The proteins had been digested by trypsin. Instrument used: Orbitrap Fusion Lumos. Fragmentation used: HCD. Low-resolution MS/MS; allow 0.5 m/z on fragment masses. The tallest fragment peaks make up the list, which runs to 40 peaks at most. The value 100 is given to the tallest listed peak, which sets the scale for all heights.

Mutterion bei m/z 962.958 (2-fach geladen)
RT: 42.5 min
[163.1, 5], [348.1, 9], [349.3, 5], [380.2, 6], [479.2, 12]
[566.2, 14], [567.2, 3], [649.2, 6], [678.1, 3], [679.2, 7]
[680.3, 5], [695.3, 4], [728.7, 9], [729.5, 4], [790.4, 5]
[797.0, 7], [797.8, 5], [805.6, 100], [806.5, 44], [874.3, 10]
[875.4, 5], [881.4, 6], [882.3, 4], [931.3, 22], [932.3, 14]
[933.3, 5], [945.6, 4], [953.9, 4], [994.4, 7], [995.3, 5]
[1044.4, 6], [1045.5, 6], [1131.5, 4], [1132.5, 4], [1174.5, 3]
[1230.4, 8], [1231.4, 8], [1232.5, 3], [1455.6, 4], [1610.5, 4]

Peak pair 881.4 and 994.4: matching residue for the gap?
Delta = 113.0; match: leucine or isoleucine (L/I) (residue mass 113.1).

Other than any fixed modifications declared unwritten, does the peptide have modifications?
Yes. What should be reported: oxidation on M16.

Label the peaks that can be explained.
ion	m/z
y4	479.2
y6	649.2
b7-NH3	678.1
b7	695.3
y14++	728.7
y16++	805.6
y8	874.3
y8 13C	875.4
b9	881.4
y9	931.3
y9 13C	932.3
parent-H2O++	953.9
b10	994.4
b10 13C	995.3
y10	1044.4
b12-NH3	1131.5
y12	1230.4
y12 13C	1231.4
y14	1455.6

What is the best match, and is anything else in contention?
{"EGEPGPQGEIGPQGIM(+15.99)GQK": "99%"}

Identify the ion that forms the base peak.
Ion y16++ is the peak at m/z 805.6: the last 16 residues (PGPQGEIGPQGIMGQK), charge 2+.

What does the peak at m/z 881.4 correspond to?
Assignment for m/z 881.4: b9, i.e. the first 9 residues (EGEPGPQGE), charge 1+.

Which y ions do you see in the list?
y4, y6, y8, y9, y10, y12, y14 and y16.

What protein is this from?
Collagen type IX alpha 2 chain (COL9A2, A0A4X1VU67), residues 497 to 515.